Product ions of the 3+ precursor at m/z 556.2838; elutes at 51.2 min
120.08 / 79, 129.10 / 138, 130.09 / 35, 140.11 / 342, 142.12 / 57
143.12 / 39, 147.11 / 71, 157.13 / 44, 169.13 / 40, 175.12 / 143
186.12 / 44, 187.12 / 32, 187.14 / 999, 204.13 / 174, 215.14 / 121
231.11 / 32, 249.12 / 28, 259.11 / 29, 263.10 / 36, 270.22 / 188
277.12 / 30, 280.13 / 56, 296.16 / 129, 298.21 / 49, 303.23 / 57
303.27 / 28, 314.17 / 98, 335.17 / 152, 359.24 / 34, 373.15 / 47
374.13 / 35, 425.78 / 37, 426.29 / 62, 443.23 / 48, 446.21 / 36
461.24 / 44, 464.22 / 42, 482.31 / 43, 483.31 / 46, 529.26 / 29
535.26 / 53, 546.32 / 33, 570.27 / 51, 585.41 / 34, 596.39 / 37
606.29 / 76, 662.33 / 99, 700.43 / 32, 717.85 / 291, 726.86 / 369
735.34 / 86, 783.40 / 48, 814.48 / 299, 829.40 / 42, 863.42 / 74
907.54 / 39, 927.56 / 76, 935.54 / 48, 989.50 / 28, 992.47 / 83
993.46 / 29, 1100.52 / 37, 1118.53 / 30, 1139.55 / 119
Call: TIEK(+56.03)FEKEAAEMGK
P(correct): 90%
Alternatives: none
Mods: propionylation on K4
Precursor mass error: +0.7 ppm
Explained intensity: 62%
Bonds covered: 13 of 13
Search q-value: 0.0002
Observed mass: 1665.830 Da
Order not fixed by the main ion series: none
Fragment annotation: F immonium 120.08 | y1-H2O 129.10 | y1-NH3 130.09 | y1 147.11 | y2-H2O 186.12 | a2 187.14 | y2 204.13 | b2 215.14 | internal FE-CO 249.12 | internal FE-H2O 259.11 | internal FE 277.12 | internal EK(+56.03)-H2O 296.16 | internal EK(+56.03) 314.17 | y3 335.17 | internal EK(+56.03)F-H2O 443.23 | y4-H2O 446.21 | internal EK(+56.03)F 461.24 | y4 464.22 | y5 535.26 | y10^2 570.27 | y6 606.29 | y11^2 662.33 | y12-H2O^2 717.85 | y12^2 726.86 | y7 735.34 | y13^2 783.40 | y8 863.42 | y9 992.47 | y10 1139.55

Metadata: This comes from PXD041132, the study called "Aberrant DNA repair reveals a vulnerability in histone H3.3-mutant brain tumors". The biological material was derived from Homo sapiens. Sample conditions: strain: U2OS; material: cells (histone gel bands from total extract). Proteolysis was carried out with trypsin. Spectra from Q Exactive HF, fragmentation method HCD.